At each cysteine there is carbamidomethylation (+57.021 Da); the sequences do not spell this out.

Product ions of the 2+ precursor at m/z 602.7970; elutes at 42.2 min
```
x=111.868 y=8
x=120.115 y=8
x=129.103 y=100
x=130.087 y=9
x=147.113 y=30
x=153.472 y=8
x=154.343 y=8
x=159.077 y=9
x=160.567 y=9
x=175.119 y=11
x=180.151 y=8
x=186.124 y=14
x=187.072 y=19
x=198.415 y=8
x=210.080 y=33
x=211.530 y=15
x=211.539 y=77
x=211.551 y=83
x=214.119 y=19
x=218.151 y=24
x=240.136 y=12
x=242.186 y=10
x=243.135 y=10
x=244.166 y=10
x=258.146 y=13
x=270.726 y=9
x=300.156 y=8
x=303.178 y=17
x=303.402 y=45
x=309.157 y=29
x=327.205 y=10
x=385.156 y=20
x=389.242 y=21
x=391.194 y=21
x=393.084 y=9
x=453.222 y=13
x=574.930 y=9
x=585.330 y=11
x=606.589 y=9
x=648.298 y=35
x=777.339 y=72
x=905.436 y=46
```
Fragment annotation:
175.12	y1 +R
303.18	y2 +Q
648.30	y5 +SEE
777.34	y6 +E
905.44	y7 +K
453.22	y7^2
187.07	b2 +DA
300.16	b3 +I
159.08	a2
Candidate: DAIKESEEQR, 0.99
Mods: none | Mass error: +5.2 ppm | Intensity explained: 25% | Protein match: GH15104p1 (Dmel\CG42307, B7Z0C9) | Precursor neutral mass: 1203.579 Da | Order not fixed by the main ion series: D1-A2, S6-E8

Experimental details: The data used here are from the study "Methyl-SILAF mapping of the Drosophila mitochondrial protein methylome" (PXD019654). Source organism: Drosophila melanogaster. Digestion protease: trypsin. Fragmentation = HCD.